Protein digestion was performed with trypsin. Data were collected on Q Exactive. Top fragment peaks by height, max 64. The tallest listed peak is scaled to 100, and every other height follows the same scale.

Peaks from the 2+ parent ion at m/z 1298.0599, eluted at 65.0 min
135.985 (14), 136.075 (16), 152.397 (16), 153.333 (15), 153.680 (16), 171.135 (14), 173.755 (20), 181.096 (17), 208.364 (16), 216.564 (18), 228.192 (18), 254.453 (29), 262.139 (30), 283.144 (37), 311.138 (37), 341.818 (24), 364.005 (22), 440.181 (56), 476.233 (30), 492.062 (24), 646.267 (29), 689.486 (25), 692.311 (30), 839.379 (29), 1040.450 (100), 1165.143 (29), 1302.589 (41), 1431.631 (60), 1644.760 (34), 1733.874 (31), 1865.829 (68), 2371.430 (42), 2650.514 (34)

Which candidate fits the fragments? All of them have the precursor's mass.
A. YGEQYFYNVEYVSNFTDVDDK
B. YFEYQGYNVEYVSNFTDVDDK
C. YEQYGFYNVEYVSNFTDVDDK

B, sequence YFEYQGYNVEYVSNFTDVDDK. The number of matched b and y ions is 8 for A, 10 for B and 8 for C.

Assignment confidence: confident
Peak identities: immonium Y = 136.08; y2+ = 262.14; a2+ = 283.14; b2+ = 311.14; b3+ = 440.18; y4+ = 476.23; y6+ = 692.31; y7+ = 839.38; y9+ = 1040.45; y11+ = 1302.59; y12+ = 1431.63; y14+ = 1644.76